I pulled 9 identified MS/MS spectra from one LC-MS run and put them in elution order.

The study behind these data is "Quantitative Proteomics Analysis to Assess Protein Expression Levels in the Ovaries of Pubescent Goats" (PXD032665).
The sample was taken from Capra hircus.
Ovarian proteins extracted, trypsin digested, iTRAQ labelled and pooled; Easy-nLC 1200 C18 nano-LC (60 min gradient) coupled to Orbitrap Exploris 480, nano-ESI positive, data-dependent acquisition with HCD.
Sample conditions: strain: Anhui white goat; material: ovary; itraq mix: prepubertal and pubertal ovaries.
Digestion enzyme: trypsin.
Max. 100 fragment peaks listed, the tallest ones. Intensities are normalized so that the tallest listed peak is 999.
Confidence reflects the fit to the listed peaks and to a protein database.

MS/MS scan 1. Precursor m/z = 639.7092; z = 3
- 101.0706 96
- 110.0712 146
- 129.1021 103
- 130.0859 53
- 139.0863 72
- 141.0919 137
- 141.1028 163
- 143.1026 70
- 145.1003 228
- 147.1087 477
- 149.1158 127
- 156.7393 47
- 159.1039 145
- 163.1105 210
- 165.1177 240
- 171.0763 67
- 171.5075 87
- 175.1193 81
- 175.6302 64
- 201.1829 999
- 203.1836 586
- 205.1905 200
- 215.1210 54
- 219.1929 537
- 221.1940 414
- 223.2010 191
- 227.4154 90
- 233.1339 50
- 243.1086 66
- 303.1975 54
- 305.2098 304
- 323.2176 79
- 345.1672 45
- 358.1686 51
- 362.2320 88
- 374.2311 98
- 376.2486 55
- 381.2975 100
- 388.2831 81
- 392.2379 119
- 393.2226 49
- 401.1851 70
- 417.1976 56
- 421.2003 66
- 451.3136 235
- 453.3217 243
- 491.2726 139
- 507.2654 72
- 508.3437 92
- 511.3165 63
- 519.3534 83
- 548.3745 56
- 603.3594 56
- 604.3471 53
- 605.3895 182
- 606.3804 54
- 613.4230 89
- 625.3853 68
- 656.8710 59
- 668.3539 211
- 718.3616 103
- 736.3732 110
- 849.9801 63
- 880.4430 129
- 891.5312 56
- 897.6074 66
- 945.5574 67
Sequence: (+304.21)-SFEPDK(+304.21)PGK(+304.21) (confidence 90%)
Mods: an iTRAQ 8-plex tag on the N-terminus, an iTRAQ 8-plex tag on K6 and an iTRAQ 8-plex tag on K9 | Observed mass: 1916.106 Da
Ions assigned:
451.3136,y1+
508.3437,y2+
605.3895,y3+
303.1975,y3++
519.3534,y4++
625.3853,y6++
392.2379,b1+
668.3539,b3+
880.4430,b5+
656.8710,b6++
511.3165,a2+
305.2098,cleaved tag

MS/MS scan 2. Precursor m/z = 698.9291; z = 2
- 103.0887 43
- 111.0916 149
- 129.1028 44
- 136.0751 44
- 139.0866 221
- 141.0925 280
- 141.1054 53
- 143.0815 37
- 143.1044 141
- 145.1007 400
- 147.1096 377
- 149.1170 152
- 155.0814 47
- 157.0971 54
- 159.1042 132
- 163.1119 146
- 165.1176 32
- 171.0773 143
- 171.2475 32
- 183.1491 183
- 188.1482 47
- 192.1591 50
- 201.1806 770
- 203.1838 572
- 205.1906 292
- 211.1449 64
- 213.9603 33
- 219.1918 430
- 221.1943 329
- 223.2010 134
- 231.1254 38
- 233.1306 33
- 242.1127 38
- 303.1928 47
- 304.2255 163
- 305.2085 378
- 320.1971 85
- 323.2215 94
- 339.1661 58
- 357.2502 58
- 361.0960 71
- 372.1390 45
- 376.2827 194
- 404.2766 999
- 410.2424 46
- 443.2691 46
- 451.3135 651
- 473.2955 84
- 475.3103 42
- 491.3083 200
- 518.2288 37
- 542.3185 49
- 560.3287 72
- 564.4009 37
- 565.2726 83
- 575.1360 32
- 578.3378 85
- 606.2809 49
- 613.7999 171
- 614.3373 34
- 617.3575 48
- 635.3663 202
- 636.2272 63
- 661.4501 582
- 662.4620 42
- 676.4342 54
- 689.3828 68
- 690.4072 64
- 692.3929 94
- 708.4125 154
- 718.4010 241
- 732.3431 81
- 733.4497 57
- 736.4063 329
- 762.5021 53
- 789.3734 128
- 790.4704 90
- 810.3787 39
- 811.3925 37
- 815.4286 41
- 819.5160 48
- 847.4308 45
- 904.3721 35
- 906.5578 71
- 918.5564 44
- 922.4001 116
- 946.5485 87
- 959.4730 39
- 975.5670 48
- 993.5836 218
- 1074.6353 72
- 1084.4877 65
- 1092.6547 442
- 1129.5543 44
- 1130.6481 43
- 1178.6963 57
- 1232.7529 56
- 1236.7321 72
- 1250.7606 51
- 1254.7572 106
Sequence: (+304.21)-VSSGTPIK(+304.21) (confidence 99%)
Mods: an iTRAQ 8-plex tag on the N-terminus and an iTRAQ 8-plex tag on K8 | Taxon: Capra hircus | Observed mass: 1395.844 Da
Ions assigned:
451.3135,y1+
564.4009,y2+
661.4501,y3+
762.5021,y4+
819.5160,y5+
906.5578,y6+
993.5836,y7+
404.2766,b1+
491.3083,b2+
578.3378,b3+
635.3663,b4+
736.4063,b5+
946.5485,b7+
975.5670,y7-H2O+
473.2955,b2-H2O+
560.3287,b3-H2O+
617.3575,b4-H2O+
718.4010,b5-H2O+
376.2827,a1+
708.4125,a5+
690.4072,parent-NH3++
305.2085,cleaved tag

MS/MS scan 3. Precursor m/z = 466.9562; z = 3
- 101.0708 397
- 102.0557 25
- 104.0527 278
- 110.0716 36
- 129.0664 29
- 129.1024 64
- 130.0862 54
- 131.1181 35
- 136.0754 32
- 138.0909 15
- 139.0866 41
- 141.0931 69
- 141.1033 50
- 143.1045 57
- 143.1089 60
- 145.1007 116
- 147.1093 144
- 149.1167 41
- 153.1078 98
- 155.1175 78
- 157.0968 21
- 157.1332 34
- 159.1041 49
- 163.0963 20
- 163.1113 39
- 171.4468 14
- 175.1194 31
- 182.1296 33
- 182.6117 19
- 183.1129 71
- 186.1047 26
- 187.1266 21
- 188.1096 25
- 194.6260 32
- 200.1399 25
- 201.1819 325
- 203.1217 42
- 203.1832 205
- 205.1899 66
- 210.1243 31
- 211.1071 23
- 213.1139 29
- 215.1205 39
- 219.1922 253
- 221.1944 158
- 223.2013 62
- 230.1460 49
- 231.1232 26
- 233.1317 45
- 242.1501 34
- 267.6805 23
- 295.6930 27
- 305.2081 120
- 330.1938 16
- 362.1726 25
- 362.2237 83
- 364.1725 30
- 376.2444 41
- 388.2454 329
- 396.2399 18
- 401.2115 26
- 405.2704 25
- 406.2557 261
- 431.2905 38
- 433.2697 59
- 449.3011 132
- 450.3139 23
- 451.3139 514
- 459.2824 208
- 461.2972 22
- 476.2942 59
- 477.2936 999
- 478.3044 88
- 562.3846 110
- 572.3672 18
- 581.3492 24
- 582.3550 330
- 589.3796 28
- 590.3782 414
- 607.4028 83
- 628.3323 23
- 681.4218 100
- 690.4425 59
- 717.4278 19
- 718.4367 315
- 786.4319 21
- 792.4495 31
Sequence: (+304.21)-TALQVMK(+304.21) (confidence 98%)
Mods: an iTRAQ 8-plex tag on the N-terminus and an iTRAQ 8-plex tag on K7 | Taxon: Capra hircus | Observed mass: 1397.847 Da
Ions assigned:
451.3139,y1+
582.3550,y2+
681.4218,y3+
406.2557,b1+
477.2936,b2+
590.3782,b3+
718.4367,b4+
792.4495,y4-NH3+
459.2824,b2-H2O+
572.3672,b3-H2O+
449.3011,a2+
562.3846,a3+
690.4425,a4+
242.1501,int(LQ)
101.0708,immonium Q
104.0527,immonium M
305.2081,cleaved tag

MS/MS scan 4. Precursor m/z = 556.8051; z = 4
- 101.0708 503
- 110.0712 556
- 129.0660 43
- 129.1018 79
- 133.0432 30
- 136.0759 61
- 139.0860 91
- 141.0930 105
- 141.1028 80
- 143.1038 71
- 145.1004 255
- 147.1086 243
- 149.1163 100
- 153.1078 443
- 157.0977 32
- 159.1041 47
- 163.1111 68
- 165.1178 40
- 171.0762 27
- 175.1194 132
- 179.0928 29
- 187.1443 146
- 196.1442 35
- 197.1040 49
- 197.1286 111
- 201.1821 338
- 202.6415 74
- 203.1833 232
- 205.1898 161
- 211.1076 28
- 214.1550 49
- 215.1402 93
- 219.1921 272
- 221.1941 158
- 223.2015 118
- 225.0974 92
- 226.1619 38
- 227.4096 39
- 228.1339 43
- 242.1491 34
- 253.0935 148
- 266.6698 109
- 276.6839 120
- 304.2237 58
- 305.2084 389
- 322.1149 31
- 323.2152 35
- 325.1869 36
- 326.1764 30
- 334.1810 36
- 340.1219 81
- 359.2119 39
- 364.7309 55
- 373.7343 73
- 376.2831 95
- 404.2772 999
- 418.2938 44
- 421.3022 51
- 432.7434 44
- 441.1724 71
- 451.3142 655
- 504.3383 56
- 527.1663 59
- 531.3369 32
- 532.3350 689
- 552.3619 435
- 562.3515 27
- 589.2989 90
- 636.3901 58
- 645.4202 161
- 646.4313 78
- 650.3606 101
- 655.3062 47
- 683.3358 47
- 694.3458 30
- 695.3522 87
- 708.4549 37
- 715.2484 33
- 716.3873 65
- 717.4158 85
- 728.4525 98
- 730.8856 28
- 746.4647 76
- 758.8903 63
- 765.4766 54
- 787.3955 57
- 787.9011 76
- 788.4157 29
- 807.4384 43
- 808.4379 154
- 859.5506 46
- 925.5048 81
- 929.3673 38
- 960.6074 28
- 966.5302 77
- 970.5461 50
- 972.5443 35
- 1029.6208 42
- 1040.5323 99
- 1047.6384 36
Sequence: (+304.21)-VQITLTSHDC(+57.02)GGVTK(+304.21) (confidence 90%)
Mods: an iTRAQ 8-plex tag on the N-terminus, carbamidomethylation on C10 and an iTRAQ 8-plex tag on K15 | Taxon: Capra hircus | Observed mass: 2223.191 Da
Ions assigned:
451.3142,y1+
226.1619,y1++
552.3619,y2+
276.6839,y2++
708.4549,y4+
765.4766,y5+
925.5048,y6+
1040.5323,y7+
589.2989,y8++
683.3358,y10++
404.2772,b1+
532.3350,b2+
645.4202,b3+
746.4647,b4+
859.5506,b5+
960.6074,b6+
1047.6384,b7+
650.3606,b9++
758.8903,b11++
787.3955,b12++
730.8856,y11-H2O++
728.4525,b4-H2O+
1029.6208,b7-H2O+
376.2831,a1+
504.3383,a2+
129.1018,int(GV-CO)
157.0977,int(GV)
197.1040,int(SH-CO)
214.1550,int(QI-CO)
225.0974,int(SH)
242.1491,int(QI)
253.0935,int(HD)
322.1149,int(SHD-H2O)
340.1219,int(SHD)
441.1724,int(TSHD)
101.0708,immonium Q
110.0712,immonium H
133.0432,immonium C(cam)
305.2084,cleaved tag
787.9011,b12++ isotope

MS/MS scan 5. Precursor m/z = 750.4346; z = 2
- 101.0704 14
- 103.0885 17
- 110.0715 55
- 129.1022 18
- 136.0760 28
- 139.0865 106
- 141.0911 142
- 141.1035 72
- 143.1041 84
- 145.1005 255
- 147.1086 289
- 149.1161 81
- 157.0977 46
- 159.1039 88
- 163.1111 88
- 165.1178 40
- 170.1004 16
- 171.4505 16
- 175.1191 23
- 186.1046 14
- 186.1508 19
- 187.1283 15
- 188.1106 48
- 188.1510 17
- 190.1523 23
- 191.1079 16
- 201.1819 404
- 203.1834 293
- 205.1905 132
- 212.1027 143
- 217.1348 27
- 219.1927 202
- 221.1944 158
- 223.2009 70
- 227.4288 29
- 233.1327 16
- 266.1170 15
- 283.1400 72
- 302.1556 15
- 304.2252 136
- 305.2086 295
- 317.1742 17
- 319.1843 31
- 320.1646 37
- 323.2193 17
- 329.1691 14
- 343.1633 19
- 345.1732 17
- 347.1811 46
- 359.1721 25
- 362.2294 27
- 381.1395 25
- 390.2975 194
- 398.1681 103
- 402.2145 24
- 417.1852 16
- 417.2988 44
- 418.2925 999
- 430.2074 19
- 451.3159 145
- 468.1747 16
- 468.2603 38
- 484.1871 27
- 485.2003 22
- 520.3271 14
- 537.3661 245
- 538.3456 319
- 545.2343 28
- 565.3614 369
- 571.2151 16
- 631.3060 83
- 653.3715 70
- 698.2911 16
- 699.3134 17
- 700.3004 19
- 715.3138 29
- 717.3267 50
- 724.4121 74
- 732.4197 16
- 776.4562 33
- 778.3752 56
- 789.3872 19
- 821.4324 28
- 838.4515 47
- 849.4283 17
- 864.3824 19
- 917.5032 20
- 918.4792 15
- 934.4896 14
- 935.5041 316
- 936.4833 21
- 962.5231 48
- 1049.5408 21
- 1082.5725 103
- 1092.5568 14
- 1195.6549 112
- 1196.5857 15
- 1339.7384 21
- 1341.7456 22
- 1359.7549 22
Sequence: (+304.21)-LFPNADSK(+304.21) (confidence 99%)
Mods: an iTRAQ 8-plex tag on the N-terminus and an iTRAQ 8-plex tag on K8 | Observed mass: 1498.855 Da
Ions assigned:
451.3159,y1+
538.3456,y2+
653.3715,y3+
724.4121,y4+
838.4515,y5+
935.5041,y6+
468.2603,y6++
1082.5725,y7+
418.2925,b1+
565.3614,b2+
776.4562,b4+
962.5231,b6+
1049.5408,b7+
821.4324,y5-NH3+
917.5032,y6-H2O+
918.4792,y6-NH3+
390.2975,a1+
537.3661,a2+
283.1400,int(PNA)
359.1721,int(FPN)
430.2074,int(FPNA)
305.2086,cleaved tag

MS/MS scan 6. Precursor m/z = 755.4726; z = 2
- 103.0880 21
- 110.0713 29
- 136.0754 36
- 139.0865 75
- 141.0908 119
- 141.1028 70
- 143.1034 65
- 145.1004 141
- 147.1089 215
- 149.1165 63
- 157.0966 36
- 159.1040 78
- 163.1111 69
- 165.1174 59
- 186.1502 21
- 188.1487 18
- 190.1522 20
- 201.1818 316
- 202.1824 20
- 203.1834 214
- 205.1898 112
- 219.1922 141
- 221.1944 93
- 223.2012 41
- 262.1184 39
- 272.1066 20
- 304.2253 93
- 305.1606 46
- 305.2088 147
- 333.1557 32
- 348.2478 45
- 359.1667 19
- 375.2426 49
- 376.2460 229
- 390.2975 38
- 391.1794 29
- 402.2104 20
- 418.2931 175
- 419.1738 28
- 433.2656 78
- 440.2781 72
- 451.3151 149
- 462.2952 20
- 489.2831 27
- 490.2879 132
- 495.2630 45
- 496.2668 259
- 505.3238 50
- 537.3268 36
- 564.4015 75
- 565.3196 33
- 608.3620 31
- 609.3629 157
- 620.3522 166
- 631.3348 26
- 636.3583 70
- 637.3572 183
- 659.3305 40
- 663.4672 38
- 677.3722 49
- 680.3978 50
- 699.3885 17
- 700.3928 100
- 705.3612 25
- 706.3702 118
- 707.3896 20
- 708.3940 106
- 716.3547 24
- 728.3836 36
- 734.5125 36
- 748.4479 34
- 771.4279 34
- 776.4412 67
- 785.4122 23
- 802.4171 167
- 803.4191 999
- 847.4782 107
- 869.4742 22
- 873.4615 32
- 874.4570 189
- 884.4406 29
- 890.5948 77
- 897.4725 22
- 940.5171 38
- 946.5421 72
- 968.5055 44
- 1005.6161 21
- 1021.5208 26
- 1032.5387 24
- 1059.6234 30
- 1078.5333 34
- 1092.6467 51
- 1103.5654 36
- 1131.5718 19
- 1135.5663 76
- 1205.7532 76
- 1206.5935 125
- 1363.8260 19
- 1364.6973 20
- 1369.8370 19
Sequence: (+304.21)-LSDGVAVLK(+304.21) (confidence 99%)
Mods: an iTRAQ 8-plex tag on the N-terminus and an iTRAQ 8-plex tag on K9 | Observed mass: 1508.931 Da
Ions assigned:
451.3151,y1+
564.4015,y2+
663.4672,y3+
890.5948,y6+
1005.6161,y7+
1092.6467,y8+
418.2931,b1+
505.3238,b2+
620.3522,b3+
677.3722,b4+
776.4412,b5+
847.4782,b6+
946.5421,b7+
1059.6234,b8+
390.2975,a1+
748.4479,a5+
305.2088,cleaved tag

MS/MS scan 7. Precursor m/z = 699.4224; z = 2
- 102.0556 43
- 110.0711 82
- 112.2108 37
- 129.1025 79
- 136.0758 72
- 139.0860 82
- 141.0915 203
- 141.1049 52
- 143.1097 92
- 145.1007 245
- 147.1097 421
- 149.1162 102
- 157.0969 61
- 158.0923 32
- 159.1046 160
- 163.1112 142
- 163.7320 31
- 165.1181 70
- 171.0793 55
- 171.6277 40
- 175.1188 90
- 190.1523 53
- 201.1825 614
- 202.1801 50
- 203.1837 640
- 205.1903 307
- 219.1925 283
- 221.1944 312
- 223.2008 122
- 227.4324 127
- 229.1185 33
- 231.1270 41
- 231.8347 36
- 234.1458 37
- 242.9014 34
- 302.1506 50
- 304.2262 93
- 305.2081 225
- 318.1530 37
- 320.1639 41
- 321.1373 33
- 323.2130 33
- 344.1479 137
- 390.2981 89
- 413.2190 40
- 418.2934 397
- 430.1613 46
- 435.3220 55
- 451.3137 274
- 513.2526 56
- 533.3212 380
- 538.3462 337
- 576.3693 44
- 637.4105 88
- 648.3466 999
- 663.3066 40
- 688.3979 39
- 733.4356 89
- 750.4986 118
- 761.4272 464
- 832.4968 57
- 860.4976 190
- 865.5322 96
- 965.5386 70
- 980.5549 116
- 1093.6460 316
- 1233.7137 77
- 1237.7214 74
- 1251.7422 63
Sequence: (+304.21)-LDDLVSK(+304.21) (confidence 99%)
Mods: an iTRAQ 8-plex tag on the N-terminus and an iTRAQ 8-plex tag on K7 | Observed mass: 1396.830 Da
Ions assigned:
451.3137,y1+
538.3462,y2+
637.4105,y3+
750.4986,y4+
865.5322,y5+
980.5549,y6+
418.2934,b1+
533.3212,b2+
648.3466,b3+
761.4272,b4+
860.4976,b5+
390.2981,a1+
733.4356,a4+
305.2081,cleaved tag

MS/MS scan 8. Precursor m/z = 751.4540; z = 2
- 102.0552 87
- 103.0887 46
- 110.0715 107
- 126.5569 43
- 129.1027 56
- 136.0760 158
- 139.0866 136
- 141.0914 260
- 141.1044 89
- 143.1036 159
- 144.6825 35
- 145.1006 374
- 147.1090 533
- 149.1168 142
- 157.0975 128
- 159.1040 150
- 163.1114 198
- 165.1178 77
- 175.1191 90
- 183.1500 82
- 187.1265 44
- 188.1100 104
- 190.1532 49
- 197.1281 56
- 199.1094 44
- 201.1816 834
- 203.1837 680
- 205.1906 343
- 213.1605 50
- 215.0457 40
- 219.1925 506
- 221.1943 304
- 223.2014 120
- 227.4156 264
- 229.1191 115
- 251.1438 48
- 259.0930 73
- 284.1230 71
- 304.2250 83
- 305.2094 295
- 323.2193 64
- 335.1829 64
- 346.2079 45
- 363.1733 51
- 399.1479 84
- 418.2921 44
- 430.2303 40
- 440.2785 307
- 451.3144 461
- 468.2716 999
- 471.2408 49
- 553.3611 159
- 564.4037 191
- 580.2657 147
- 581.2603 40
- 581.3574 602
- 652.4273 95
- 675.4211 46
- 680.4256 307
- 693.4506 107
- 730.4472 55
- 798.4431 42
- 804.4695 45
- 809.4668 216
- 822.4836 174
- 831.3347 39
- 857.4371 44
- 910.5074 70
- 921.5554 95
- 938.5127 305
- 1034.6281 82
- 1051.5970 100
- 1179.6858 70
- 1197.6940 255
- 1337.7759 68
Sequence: (+304.21)-YLVEELK(+304.21) (confidence 95%)
Mods: an iTRAQ 8-plex tag on the N-terminus and an iTRAQ 8-plex tag on K7 | Observed mass: 1500.893 Da
Ions assigned:
451.3144,y1+
564.4037,y2+
693.4506,y3+
822.4836,y4+
921.5554,y5+
1034.6281,y6+
468.2716,b1+
581.3574,b2+
680.4256,b3+
809.4668,b4+
938.5127,b5+
1051.5970,b6+
675.4211,y3-H2O+
804.4695,y4-H2O+
440.2785,a1+
553.3611,a2+
652.4273,a3+
471.2408,int(LVEE)
102.0552,immonium E
136.0760,immonium Y
305.2094,cleaved tag

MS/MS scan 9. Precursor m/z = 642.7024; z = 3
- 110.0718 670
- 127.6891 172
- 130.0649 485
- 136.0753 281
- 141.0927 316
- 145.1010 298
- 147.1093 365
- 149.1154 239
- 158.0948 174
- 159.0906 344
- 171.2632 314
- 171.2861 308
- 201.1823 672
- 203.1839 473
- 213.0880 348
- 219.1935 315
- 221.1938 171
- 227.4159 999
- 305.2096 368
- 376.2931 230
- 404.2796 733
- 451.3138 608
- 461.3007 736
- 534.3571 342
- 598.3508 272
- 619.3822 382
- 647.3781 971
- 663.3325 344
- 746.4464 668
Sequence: (+304.21)-VGWVLGPDSLM(+15.99)K(+304.21) (confidence 99%)
Mods: an iTRAQ 8-plex tag on the N-terminus, oxidation on M11 and an iTRAQ 8-plex tag on K12 | Taxon: Capra hircus | Observed mass: 1925.085 Da
Ions assigned:
451.3138,y1+
598.3508,y2+
404.2796,b1+
461.3007,b2+
647.3781,b3+
746.4464,b4+
619.3822,a3+
159.0906,immonium W
305.2096,cleaved tag